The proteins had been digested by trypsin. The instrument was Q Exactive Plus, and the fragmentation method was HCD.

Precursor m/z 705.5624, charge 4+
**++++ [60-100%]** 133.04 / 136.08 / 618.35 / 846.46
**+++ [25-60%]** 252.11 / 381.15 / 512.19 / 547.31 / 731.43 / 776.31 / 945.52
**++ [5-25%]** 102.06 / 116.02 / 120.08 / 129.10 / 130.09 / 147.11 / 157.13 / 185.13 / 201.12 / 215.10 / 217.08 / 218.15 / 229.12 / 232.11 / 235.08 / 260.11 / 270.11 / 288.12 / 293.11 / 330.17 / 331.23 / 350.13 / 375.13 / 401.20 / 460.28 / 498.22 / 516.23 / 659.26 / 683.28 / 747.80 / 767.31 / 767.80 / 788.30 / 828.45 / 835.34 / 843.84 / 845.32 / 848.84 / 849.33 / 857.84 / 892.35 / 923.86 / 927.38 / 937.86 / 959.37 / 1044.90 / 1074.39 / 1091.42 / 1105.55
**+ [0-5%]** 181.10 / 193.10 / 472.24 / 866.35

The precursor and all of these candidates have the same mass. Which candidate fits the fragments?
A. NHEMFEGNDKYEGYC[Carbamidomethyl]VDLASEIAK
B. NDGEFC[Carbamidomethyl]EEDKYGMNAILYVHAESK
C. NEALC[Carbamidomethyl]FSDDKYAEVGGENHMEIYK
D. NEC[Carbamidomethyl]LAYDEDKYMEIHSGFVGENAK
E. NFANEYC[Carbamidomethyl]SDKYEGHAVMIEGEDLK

A; NHEMFEGNDKYEGYC[Carbamidomethyl]VDLASEIAK.

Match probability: 99%
Assignments:
* 102.06 = imm E
* 120.08 = imm F
* 129.10 = y1-H2O
* 130.09 = y1-NH3
* 133.04 = imm C(cam)
* 136.08 = imm Y
* 147.11 = y1
* 157.13 = int(LA-CO)
* 185.13 = int(LA)
* 201.12 = y2-NH3
* 215.10 = int(VD)
* 217.08 = int(SE)
* 218.15 = y2
* 229.12 = int(DL)
* 232.11 = int(C[Carbamidomethyl]V-CO)
* 235.08 = b2-NH3
* 252.11 = b2
* 260.11 = int(C[Carbamidomethyl]V)
* 270.11 = int(ASE-H2O)
* 288.12 = int(ASE)
* 293.11 = int(YE)
* 330.17 = int(SEI)
* 331.23 = y3
* 350.13 = int(YEG)
* 375.13 = int(C[Carbamidomethyl]VD)
* 381.15 = b3
* 401.20 = int(LASE)
* 460.28 = y4
* 512.19 = b4
* 547.31 = y5
* 618.35 = y6
* 659.26 = b5
* 683.28 = b11++
* 731.43 = y7
* 747.80 = b12++
* 767.31 = b13-H2O++
* 767.80 = b13-NH3++
* 776.31 = b13++
* 788.30 = b6
* 828.45 = y8-H2O
* 845.32 = b7
* 846.46 = y8
* 848.84 = b14-H2O++
* 849.33 = b14-NH3++
* 857.84 = b14++
* 937.86 = b15++
* 945.52 = y9
* 959.37 = b8
* 1044.90 = b17++
* 1074.39 = b9
* 1105.55 = y10